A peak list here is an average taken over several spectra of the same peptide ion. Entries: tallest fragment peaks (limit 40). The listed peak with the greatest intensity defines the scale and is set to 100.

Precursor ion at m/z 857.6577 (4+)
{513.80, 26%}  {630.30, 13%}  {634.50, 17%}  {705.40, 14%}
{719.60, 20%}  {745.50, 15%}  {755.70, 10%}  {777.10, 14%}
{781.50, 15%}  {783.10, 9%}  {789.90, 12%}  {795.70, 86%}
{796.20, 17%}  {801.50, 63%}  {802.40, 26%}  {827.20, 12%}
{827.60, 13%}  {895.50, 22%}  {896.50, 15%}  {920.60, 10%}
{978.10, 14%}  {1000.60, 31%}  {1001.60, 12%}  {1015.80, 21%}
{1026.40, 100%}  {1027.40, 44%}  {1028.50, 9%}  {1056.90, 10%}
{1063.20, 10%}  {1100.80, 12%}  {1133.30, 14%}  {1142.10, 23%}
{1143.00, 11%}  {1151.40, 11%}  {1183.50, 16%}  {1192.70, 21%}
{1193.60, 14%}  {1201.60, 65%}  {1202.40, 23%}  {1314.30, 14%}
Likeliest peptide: LHQWSDQPQFGLDFDNALSTTPQPNTWQR [very likely]
Mods: none | Protein match: Probable ketoamine kinase YniA (yniA, P77739) | Protein positions: 113-141 | Residues the ladder does not order: L1-Q7, P8-L12, F14-A17, L18-S19, P22-Q23, P24-R29
Identified fragments:
- y8, 1026.40
- b21++, 1201.60
- y6, 801.50
- y8 iso1, 1027.40
- b17++, 1000.60
- y8++, 513.80
- y6 iso1, 802.40
- b20-H2O++, 1142.10
- b7, 895.50
- b21-H2O++, 1192.70
- b12++, 719.60
- b10++ or b5-H2O, 634.50
- b7 iso1, 896.50
- b13++, 777.10
- b23++, 1314.30
- b19++, 1100.80
- b20++, 1151.40

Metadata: The sample was sourced from Escherichia coli. For these spectra the fragmentation method was CID. Expect fragment mass errors of up to 0.5 m/z.